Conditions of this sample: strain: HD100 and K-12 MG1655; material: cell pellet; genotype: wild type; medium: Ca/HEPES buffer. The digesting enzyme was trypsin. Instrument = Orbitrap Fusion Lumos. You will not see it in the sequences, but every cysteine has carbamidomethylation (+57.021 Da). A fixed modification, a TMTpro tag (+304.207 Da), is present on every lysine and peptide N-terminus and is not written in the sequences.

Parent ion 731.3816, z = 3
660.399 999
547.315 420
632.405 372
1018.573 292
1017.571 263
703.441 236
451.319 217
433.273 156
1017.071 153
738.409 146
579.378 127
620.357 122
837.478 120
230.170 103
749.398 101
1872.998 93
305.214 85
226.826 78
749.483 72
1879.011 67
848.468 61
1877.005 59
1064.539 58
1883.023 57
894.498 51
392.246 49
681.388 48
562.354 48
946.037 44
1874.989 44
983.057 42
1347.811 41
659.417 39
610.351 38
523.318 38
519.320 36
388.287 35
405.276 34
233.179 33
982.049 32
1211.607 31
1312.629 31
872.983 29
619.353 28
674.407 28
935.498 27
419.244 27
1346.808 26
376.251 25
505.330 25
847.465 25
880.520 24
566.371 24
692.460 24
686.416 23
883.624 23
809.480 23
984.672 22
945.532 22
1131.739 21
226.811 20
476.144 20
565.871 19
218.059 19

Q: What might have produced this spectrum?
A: AFSAGVGCEEMGIQK
ID confidence: almost certain, 99%

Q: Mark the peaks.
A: 305.214 is intact tag; 376.251 is b1; 451.319 is y1; 523.318 is b2; 562.354 is y2-NH3; 579.378 is y2; 610.351 is b3; 681.388 is b4; 692.460 is y3; 738.409 is b5; 749.483 is y4; 809.480 is a6; 837.478 is b6; 880.520 is y5; 894.498 is b7

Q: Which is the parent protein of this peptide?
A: Dihydrolipoyl dehydrogenase (lpdA, Q6MJP0), residues 278 to 292.

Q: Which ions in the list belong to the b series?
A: b1, b2, b3, b4, b5, b6 and b7.

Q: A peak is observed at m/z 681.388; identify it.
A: Assignment for m/z 681.388: b4, i.e. the first 4 residues (AFSA), charge 1+.